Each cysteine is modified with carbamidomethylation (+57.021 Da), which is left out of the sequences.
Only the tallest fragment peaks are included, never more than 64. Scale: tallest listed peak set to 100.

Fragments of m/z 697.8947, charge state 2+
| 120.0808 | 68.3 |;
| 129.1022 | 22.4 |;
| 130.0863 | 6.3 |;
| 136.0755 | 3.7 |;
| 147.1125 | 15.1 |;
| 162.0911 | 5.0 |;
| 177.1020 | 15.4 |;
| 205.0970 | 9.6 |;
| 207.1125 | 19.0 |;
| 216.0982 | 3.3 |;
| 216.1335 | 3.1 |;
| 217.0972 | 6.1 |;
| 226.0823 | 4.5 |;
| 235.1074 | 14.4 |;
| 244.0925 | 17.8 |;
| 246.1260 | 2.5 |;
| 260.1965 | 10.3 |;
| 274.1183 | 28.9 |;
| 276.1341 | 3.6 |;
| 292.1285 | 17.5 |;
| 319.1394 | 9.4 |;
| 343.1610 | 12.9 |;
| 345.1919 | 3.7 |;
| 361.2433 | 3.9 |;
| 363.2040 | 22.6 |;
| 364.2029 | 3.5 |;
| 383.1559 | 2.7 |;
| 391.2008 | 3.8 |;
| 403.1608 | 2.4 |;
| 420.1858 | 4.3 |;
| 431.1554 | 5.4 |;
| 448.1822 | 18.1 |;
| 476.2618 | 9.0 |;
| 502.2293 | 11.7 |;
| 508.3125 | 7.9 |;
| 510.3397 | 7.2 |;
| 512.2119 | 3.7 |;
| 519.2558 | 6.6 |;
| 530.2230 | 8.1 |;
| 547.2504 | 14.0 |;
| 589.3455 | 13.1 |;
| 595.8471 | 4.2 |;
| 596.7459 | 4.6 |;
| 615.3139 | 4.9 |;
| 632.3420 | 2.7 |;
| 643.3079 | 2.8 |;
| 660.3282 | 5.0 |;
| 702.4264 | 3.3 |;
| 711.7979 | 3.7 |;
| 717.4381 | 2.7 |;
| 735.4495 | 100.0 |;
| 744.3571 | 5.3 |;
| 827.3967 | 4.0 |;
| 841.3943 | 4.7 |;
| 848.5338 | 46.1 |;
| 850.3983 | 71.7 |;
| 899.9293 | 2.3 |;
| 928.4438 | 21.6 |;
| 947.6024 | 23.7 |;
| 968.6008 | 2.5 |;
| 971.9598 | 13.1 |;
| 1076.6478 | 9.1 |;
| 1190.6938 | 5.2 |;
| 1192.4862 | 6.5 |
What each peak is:
147.1125,y1
260.1965,y2
510.3397,y4
735.4495,y6
848.5338,y7
947.6024,y8
1076.6478,y9
1190.6938,y10
595.8471,y10++
205.0970,b2
319.1394,b3
448.1822,b4
547.2504,b5
660.3282,b6
129.1022,y1-H2O
130.0863,y1-NH3
431.1554,b4-NH3
530.2230,b5-NH3
643.3079,b6-NH3
177.1020,a2
420.1858,a4
519.2558,a5
632.3420,a6
216.0982,NE-CO internal
226.0823,NE-H2O internal
244.0925,NE internal
343.1610,NEV internal
476.2618,IPQH internal
589.3455,PQHLL internal
120.0808,imm F
ID: GFNEVIPQHLLK
Confidence: 0.99
Modified residues: none
Precursor mass error: +2.2 ppm
Share of listed intensity explained: 60%
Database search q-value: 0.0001
Protein: E3 ubiquitin-protein ligase SMURF2 (SMURF2, Q9HAU4)
Species: Homo sapiens
Neutral mass: 1393.775 Da

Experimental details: The sample was taken from Homo sapiens. Digestion: trypsin. Tandem mass spectra were obtained on Q Exactive by means of HCD fragmentation.